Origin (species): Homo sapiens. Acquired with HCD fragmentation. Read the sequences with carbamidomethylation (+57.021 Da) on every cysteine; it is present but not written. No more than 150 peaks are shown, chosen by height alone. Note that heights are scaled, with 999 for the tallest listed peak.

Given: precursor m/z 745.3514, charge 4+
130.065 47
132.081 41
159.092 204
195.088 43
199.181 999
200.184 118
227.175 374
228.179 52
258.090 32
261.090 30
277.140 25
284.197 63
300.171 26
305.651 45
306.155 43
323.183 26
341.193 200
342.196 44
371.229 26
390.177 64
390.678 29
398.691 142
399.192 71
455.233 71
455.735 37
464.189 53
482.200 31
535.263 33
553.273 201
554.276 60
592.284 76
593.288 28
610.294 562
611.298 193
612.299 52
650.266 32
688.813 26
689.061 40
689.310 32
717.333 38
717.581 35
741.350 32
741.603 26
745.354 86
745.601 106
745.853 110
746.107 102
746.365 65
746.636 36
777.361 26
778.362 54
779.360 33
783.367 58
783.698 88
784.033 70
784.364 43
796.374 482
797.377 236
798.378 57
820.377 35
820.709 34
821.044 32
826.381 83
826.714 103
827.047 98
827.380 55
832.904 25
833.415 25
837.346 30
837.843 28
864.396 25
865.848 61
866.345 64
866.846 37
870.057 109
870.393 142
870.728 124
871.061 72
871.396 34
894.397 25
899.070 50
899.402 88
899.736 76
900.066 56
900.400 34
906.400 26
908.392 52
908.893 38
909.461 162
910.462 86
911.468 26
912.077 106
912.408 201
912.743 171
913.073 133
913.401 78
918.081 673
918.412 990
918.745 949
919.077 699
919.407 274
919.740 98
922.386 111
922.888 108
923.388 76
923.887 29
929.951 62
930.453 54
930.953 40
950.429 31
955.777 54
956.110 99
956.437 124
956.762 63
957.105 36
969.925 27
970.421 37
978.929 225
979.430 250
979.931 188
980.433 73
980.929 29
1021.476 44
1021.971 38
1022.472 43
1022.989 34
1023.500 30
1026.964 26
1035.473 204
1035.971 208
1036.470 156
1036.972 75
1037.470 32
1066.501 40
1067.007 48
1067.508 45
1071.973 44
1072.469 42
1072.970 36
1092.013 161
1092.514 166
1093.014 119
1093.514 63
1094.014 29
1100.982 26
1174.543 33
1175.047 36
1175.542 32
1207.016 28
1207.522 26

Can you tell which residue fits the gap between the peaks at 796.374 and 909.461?
The separation is 113.087, consistent with leucine or isoleucine (L/I) at residue mass 113.084.

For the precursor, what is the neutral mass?
2977.376 Da, where the mass equals 4 times (m/z − 1.00728).

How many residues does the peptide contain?
27 amino acid residues.

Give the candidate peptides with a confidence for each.
LLGSMESESWGHRGEENGLLWGPDGHK
P(correct): 99%

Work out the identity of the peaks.
a2 199.181 | y25+++ isotope 918.412 | y25+++ 2nd isotope 918.745 | y25+++ 3rd isotope 919.077 | y25+++ 918.081 | y6 610.294 | y7 796.374 | b2 227.175 | b18++ isotope 979.430 | y7 isotope 797.377 | b18++ 978.929 | b19++ isotope 1035.971 | b19++ 1035.473 | Imm-W 159.092 | y5 553.273 | y3 341.193 | y6 isotope 611.298 | b18++ 2nd isotope 979.931 | b20++ isotope 1092.514 | y8 909.461 | b20++ 1092.013 | b19++ 2nd isotope 1036.470 | y7++ 398.691 | y23+++ isotope 870.393 | y26+++ 2nd isotope 956.437 | y23+++ 2nd isotope 870.728 | b20++ 2nd isotope 1093.014 | a2 isotope 200.184 | precursor++++ 2nd isotope 745.853 | y23+++ 870.057 | precursor++++ isotope 745.601 | y22+++ isotope 826.714 | precursor++++ 3rd isotope 746.107 | y26+++ isotope 956.110 | y22+++ 2nd isotope 827.047 | y21+++ isotope 783.698 | b25+++ isotope 899.402 | y8 isotope 910.462 | precursor++++ 745.354 | y22+++ 826.381 | y6-H2O 592.284 | b25+++ 2nd isotope 899.736 | b19++ 3rd isotope 1036.972 | b18++ 3rd isotope 980.433 | y23+++ 3rd isotope 871.061 | y7++ isotope 399.192 | y8++ 455.233 | y21+++ 2nd isotope 784.033 | y7-NH3++ 390.177 | b20++ 3rd isotope 1093.514 | b3 284.197 | y17++ 929.951 | y5 isotope 554.276 | y21+++ 783.367 | y7 2nd isotope 798.378 | b25+++ 3rd isotope 900.066 | y22+++ 3rd isotope 827.380 | y17++ isotope 930.453 | y26+++ 955.777 | y7-H2O 778.362 | b2 isotope 228.179 | y6 2nd isotope 612.299 | b25+++ 899.070 | y19++ isotope 1067.007 | y6++ 305.651 | y19++ 2nd isotope 1067.508 | y3 isotope 342.196 | y21+++ 3rd isotope 784.364 | internal-GH 195.088 | y17++ 2nd isotope 930.953 | y19++ 1066.501 | y25++++ isotope 689.061 | b18-NH3++ 970.421 | y8++ isotope 455.735 | y21++ isotope 1175.047 | y18++ 1022.989 | y21++ 1174.543 | y7-H2O isotope 779.360 | y5-H2O 535.263 | y21++ 2nd isotope 1175.542 | y25++++ 2nd isotope 689.310 | y18++ isotope 1023.500 | internal-ME 261.090 | y7-NH3++ isotope 390.678 | y6-H2O isotope 593.288 | b18-H2O++ 969.925 | y25++++ 688.813 | y8 2nd isotope 911.468 | y3-H2O 323.183 | b4 371.229 | b19-NH3++ 1026.964 | internal-LW 300.171 | y5++ 277.140 | y15++ 832.904